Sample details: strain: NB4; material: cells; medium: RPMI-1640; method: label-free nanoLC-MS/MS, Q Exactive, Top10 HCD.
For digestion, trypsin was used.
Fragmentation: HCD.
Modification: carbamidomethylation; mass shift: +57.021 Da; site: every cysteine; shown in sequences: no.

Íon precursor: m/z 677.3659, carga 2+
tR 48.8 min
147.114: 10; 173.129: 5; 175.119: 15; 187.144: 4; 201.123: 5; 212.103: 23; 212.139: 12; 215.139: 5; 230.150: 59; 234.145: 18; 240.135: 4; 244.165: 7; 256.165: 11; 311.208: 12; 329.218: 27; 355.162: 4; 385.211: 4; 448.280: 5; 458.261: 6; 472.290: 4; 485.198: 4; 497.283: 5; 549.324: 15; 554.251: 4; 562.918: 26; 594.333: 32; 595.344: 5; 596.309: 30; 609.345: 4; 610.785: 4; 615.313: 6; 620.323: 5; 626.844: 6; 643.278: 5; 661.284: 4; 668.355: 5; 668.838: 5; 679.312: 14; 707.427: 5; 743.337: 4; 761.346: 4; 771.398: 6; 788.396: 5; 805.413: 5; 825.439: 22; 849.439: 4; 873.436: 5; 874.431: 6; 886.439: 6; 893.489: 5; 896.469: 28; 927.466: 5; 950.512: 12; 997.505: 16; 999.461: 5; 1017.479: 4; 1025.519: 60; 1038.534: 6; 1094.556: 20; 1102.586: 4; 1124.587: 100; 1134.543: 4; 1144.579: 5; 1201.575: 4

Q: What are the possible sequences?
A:
1. TKVEAFQ(+0.98)TTISK, probability 99%

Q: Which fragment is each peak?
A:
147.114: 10 y1; 173.129: 5 int(IS-28); 175.119: 15 none; 187.144: 4 int(TI-28); 201.123: 5 int(IS); 212.103: 23 none; 212.139: 12 b2-18; 215.139: 5 int(TI); 230.150: 59 b2; 234.145: 18 y2; 240.135: 4 none; 244.165: 7 none; 256.165: 11 none; 311.208: 12 b3-18; 329.218: 27 b3; 355.162: 4 none; 385.211: 4 none; 448.280: 5 y4; 458.261: 6 b4; 472.290: 4 none; 485.198: 4 none; 497.283: 5 none; 549.324: 15 y5; 554.251: 4 none; 562.918: 26 none; 594.333: 32 none; 595.344: 5 none; 596.309: 30 none; 609.345: 4 none; 610.785: 4 none; 615.313: 6 none; 620.323: 5 none; 626.844: 6 y11^2; 643.278: 5 none; 661.284: 4 none; 668.355: 5 precursor-18^2; 668.838: 5 none; 679.312: 14 none; 707.427: 5 none; 743.337: 4 none; 761.346: 4 none; 771.398: 6 none; 788.396: 5 b7-17; 805.413: 5 b7; 825.439: 22 y7; 849.439: 4 none; 873.436: 5 none; 874.431: 6 none; 886.439: 6 none; 893.489: 5 none; 896.469: 28 y8; 927.466: 5 none; 950.512: 12 none; 997.505: 16 none; 999.461: 5 none; 1017.479: 4 none; 1025.519: 60 y9; 1038.534: 6 none; 1094.556: 20 none; 1102.586: 4 b10-18; 1124.587: 100 y10; 1134.543: 4 none; 1144.579: 5 none; 1201.575: 4 none

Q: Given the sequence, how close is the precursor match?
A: We calculate m/z 677.3666, so the error is -1.1 ppm.

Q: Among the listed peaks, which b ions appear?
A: b2, b3, b4 and b7.

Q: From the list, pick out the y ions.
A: y1, y2, y4, y5, y7, y8, y9, y10 and y11.

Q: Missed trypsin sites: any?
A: The number of missed sites is 1: after K2.